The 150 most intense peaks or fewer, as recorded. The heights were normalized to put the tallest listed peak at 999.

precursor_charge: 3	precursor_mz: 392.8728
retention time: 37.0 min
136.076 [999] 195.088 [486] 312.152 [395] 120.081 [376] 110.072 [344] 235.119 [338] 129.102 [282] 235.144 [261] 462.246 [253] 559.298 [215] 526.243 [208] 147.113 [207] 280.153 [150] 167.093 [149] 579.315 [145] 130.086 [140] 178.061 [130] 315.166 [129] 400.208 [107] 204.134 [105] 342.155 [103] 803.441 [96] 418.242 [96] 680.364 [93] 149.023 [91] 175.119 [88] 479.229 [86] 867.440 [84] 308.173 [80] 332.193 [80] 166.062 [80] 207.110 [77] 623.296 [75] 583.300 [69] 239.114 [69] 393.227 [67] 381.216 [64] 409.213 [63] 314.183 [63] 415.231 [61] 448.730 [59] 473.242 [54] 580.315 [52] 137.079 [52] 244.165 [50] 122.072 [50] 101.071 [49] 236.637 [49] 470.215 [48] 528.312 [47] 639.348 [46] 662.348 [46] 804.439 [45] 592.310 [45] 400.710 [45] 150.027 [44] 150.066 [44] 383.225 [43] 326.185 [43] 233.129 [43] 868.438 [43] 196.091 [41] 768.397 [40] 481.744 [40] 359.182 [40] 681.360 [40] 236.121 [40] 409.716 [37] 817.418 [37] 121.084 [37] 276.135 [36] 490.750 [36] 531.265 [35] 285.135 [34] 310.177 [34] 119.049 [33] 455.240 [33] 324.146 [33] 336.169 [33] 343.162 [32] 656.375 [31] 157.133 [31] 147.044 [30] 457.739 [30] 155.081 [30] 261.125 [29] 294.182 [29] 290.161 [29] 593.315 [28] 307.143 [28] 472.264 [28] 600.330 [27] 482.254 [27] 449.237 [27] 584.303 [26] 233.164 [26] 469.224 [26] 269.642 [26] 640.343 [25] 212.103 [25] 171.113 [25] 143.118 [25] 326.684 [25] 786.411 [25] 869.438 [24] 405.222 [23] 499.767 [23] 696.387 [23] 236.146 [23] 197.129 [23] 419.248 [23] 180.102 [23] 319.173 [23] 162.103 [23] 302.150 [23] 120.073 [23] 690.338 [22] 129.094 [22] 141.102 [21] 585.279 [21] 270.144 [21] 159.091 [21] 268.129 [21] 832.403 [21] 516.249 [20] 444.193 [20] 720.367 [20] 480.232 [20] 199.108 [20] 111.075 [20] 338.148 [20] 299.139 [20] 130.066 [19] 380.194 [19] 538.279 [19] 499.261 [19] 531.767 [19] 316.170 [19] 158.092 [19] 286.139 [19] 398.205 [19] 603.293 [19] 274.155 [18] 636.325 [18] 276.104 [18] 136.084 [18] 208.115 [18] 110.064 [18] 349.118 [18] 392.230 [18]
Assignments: 147.11 = y1 +K, 294.18 = y2 +F, 381.22 = y3 +S, 482.25 = y4 +T, 579.32 = y5 +P, 290.16 = y5++, 680.36 = y6 +T, 817.42 = y7 +H, 409.21 = y7++, 457.74 = y8++ +P, 129.10 = y1-H2O, 130.09 = y1-NH3, 662.35 = y6-H2O, 400.21 = y7-H2O++, 448.73 = y8-H2O++, 235.14 = a2, 332.19 = a3, 268.13 = PTS-H2O internal, 286.14 = PTS internal, 336.17 = PHT internal, 110.07 = Imm-H, 120.08 = Imm-F, 136.08 = Imm-Y, 111.08 = Imm-H isotope, 121.08 = Imm-F isotope, 137.08 = Imm-Y isotope, 236.15 = a2 isotope, 400.71 = y7-H2O++ isotope, 409.72 = y7++ isotope, 580.32 = y5 isotope
Possible sequences: {"VYPHTPTSFK": "99%"}
Calculated mass: 1175.5975 Da
Precursor mass error: -0.8 ppm
Matched intensity: 37%
Cleavages seen: 8 of 9
Organism: Homo sapiens
Order taken from the database: V1-Y2

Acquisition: Sample: Homo sapiens. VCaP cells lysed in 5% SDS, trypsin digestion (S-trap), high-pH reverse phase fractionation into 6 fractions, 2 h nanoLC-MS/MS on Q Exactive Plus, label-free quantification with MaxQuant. Recorded for this sample: strain: VCaP; material: prostate cancer cell line. The proteins underwent trypsin digestion. Acquired on Q Exactive Plus with HCD.